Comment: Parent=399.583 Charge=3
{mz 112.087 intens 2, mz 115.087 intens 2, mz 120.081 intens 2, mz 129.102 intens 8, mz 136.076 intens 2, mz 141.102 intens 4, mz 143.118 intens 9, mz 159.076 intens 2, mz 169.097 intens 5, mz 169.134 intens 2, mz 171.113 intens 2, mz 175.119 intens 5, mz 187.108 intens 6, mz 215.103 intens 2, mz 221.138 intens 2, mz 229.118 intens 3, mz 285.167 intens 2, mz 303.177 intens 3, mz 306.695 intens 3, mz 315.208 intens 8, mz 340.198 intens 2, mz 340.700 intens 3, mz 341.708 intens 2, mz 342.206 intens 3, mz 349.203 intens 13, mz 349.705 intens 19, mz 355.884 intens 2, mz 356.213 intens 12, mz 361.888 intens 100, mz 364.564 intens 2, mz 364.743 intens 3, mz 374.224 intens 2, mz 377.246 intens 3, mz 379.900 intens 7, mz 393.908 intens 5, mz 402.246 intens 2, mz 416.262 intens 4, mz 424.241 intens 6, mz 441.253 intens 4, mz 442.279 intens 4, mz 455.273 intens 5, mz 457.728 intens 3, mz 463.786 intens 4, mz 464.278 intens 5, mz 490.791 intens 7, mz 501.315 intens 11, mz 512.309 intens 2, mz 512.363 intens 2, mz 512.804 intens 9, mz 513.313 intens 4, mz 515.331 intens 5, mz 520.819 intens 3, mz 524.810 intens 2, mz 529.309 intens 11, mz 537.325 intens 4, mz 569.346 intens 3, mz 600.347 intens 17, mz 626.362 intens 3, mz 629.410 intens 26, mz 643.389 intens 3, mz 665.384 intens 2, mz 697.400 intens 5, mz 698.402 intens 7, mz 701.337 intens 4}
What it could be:
1) RQRLQVQRI 90%
Modified residues: none
Elemental formula: C50H93N21O13
Monoisotopic mass: 1195.7262 Da
Share of listed intensity explained: 12%
Bonds covered: 7 of 8
Source protein: Protein NYNRIN (NYNRIN, Q9P2P1)
Position in protein: 26-34
Protein's organism: Homo sapiens
Fragment ions: b3-NH3 (424.241) | y4 (515.331) | precursor-NH3+++ (393.908) | b7++ (455.273) | y3 (416.262) | b4-NH3 (537.325) | y5 (643.389) | y5-NH3 (626.362) | y8++ (520.819) | immonium R-NH3 (112.087) | b3++ (221.138) | y8-NH3++ (512.309) | b5++ (341.708) | b5-NH3 (665.384) | b8-NH3++ (524.810) | b2 (285.167)

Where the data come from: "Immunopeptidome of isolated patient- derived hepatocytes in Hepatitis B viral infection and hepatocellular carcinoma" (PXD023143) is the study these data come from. The sample was taken from Homo sapiens. Digestion protocol: none (no protease). For these measurements the instrument was Orbitrap Fusion Lumos and fragmentation was done by HCD.